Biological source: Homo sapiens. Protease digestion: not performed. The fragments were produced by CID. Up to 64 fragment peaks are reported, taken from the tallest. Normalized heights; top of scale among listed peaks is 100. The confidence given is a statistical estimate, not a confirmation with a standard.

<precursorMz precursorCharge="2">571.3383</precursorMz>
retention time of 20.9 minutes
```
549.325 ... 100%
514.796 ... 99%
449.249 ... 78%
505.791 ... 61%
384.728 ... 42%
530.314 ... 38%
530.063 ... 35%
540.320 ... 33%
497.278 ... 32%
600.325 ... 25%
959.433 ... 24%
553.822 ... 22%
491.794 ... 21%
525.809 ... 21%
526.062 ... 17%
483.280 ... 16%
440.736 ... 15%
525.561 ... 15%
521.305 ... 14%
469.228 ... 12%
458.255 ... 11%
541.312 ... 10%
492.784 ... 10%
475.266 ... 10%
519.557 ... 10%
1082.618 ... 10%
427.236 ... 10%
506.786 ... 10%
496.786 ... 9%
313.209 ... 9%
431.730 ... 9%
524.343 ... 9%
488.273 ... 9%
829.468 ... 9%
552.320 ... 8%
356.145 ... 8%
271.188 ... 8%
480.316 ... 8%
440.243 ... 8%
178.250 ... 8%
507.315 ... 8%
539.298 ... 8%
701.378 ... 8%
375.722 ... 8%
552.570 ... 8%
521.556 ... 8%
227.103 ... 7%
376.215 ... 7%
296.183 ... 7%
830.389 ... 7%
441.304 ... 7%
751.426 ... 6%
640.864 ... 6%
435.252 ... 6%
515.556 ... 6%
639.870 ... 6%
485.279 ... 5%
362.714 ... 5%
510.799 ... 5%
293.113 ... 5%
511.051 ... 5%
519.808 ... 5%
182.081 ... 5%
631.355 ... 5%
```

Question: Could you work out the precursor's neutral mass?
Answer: The expression (m/z − 1.00728) × 2 evaluates to 1140.662 Da.

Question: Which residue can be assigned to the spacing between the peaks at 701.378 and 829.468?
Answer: Taking the difference yields 128.090, in agreement with lysine (K), residue mass 128.095.

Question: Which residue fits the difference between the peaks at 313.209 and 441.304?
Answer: That is a gap of 128.095, so it matches lysine (K) (residue mass 128.095).

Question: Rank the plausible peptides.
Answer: RRKTPEELL
Probability correct: 0.99

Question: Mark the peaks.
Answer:
mz,ion
296.18,b2-17
313.21,b2
356.15,int(PEE)
375.72,b6-18^2
376.22,b6-17^2
384.73,b6^2
440.24,b7-18^2
440.74,b7-17^2
441.30,b3
449.25,b7^2
469.23,int(PEEL)
496.79,b8-18^2
497.28,b8-17^2
505.79,b8^2
524.34,b4-18
600.33,y5
701.38,y6
751.43,b6-17
829.47,y7

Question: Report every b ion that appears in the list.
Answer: b2, b3, b6, b7 and b8.

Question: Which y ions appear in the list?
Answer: y5, y6 and y7.

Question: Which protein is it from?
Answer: Charged multivesicular body protein 2a (CHMP2A, O43633), residues 7 to 15.